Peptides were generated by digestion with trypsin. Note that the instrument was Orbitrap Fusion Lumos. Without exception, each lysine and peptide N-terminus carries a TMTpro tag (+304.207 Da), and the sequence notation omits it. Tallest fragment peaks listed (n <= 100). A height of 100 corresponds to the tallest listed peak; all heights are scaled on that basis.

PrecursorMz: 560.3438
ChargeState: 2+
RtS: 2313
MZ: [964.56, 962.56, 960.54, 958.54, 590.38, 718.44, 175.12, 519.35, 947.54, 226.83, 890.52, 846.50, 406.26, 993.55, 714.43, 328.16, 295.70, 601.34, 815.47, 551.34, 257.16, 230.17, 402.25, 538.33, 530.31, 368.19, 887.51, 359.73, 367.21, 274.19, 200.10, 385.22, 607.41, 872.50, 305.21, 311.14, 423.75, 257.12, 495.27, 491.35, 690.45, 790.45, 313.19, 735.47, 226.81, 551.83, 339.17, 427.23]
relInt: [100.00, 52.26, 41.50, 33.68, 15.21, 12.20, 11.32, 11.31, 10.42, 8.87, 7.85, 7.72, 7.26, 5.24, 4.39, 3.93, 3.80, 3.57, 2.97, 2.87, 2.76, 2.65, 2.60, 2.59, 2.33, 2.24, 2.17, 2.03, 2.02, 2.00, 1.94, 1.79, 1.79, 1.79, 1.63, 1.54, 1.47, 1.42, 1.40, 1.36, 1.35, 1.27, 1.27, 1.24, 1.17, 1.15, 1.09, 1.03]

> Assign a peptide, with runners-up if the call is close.
TIAQQVR
Posterior probability: 99%

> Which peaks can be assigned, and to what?
590.38: b3
718.44: b4
175.12: y1
519.35: b2
846.50: b5
406.26: b1
714.43: y6
328.16: int(AQQ)
601.34: y5
551.34: precursor-H2O²⁺
257.16: y2-NH3
402.25: y3
530.31: y4
274.19: y2
385.22: y3-NH3
305.21: tag ion
491.35: a2
690.45: a4
313.19: int(IAQ)
551.83: precursor-NH3²⁺
427.23: int(AQQV)

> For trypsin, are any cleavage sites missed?
Zero missed sites.

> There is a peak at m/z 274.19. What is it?
m/z 274.19 is identified as y2, representing the last 2 residues (VR), charge 1+.

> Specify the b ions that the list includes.
b1, b2, b3, b4 and b5.